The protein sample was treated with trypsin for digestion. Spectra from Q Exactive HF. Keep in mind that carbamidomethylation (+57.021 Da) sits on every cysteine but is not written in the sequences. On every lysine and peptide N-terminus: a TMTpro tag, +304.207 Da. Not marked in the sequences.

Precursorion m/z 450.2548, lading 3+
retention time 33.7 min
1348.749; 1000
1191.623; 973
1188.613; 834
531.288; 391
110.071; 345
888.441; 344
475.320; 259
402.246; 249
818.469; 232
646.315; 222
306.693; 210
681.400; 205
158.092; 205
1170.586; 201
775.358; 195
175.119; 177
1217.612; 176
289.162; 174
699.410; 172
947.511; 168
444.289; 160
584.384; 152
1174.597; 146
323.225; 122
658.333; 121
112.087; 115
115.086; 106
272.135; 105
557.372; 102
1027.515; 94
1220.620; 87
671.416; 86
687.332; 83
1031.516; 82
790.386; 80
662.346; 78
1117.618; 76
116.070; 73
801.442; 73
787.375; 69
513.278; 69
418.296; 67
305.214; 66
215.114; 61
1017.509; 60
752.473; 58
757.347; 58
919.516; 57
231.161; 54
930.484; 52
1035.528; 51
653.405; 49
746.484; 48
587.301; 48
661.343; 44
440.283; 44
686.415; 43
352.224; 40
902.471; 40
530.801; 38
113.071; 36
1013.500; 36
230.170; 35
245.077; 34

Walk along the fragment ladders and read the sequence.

The neutral mass calculated from the precursor m/z 450.2548 and charge 3+ is 1347.743 Da.

Beginning at water plus a proton (19.018), read the y ions from the C-terminus:
y1 175.119: +156.101 = R
y(n) 289.162: +114.043 = perhaps N, or G + G
y(n) 402.246: +113.084 = L/I
y(n) 531.288: +129.042 = E
y(n) 646.315: +115.027 = D
y(n) 775.358: +129.043 = E
y(n) 888.441: +113.083 = L/I
Whole peptide (MH+) minus the last y ion: 460.31 = R with the terminal +304.21

b ions read from the N-terminal end; the starting point is a proton (1.007):
b(n) 818.469: +817.462 = a gap of unknown composition
b(n) 947.511: +129.042 = E
b(n) 1117.618: +170.107 = perhaps A + V, or G + L/I (order unknown)
Remainder from the last b ion to MH+ minus water: 213.12 = perhaps G + R, or N + V (order unknown)

Across the two ladders, b 1117.618 to the complement of y 289.162: 57.02 = G
Across the two ladders, b 1117.618 to the complement of y 175.119: 57.02 = G

Sequence matched: RLEDELGGR (theoretical mass 1347.743 Da). The ladders do not distinguish L from I.

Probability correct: 99%
Peak assignments: y1 (175.12) | y3 (289.16) | y4 (402.25) | y5 (531.29) | y6 (646.32) | y7 (775.36) | y8 (888.44) | b1++ (231.16) | b3++ (352.22) | b4 (818.47) | b5 (947.51) | b6++ (530.80) | b7 (1117.62) | y1-NH3 (158.09) | y2-NH3 (215.11) | y3-NH3 (272.14) | y5-H2O (513.28) | y7-H2O (757.35) | b2-NH3 (557.37) | b3-NH3 (686.42) | b4-NH3 (801.44) | b5-NH3 (930.48) | a5 (919.52) | precursor (1348.75) | immonium R-NH3 (112.09) | cleaved tag (305.21)